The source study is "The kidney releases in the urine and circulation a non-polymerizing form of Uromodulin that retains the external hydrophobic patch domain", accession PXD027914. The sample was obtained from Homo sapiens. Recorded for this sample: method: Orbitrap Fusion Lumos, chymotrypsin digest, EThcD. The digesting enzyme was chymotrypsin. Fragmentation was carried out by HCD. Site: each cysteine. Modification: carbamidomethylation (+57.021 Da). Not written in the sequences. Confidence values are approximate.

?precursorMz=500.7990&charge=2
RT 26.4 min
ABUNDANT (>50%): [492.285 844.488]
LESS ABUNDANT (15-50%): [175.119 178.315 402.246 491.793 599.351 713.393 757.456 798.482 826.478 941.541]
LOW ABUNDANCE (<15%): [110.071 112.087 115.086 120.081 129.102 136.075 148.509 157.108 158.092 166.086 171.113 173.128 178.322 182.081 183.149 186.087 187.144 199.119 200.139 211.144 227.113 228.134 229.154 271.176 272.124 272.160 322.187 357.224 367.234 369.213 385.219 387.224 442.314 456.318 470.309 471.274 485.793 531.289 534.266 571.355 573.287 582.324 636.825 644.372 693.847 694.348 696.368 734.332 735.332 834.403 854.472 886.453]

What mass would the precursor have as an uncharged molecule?
Neutral mass = 2 × (m/z − 1.00728) = 999.583 Da.

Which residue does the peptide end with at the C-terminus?
It is arginine (R).

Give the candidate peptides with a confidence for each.
RSILENLR
Match confidence: confident, 99%

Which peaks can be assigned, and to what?
112.087 -> imm R-NH3, 157.108 -> y1-H2O, 158.092 -> y1-NH3, 175.119 -> y1, 200.139 -> internal NL-CO, 227.113 -> b2-NH3, 228.134 -> internal NL, 271.176 -> y2-NH3, 357.224 -> b3, 385.219 -> y3-NH3, 402.246 -> y3, 442.314 -> a4, 470.309 -> b4, 491.793 -> prec-H2O^2+, 492.285 -> prec-NH3^2+, 531.289 -> y4, 571.355 -> a5, 582.324 -> b5-NH3, 599.351 -> b5, 644.372 -> y5, 696.368 -> b6-NH3, 713.393 -> b6, 757.456 -> y6, 798.482 -> a7, 826.478 -> b7, 844.488 -> y7

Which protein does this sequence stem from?
Fibrinogen beta chain (FGB, P02675), residues 199 to 206.

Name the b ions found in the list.
b3, b4, b5, b6 and b7.

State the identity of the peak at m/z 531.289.
Peak at m/z 531.289, assigned y4: the last 4 residues (ENLR), charge 1+.

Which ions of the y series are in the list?
y1, y3, y4, y5, y6 and y7.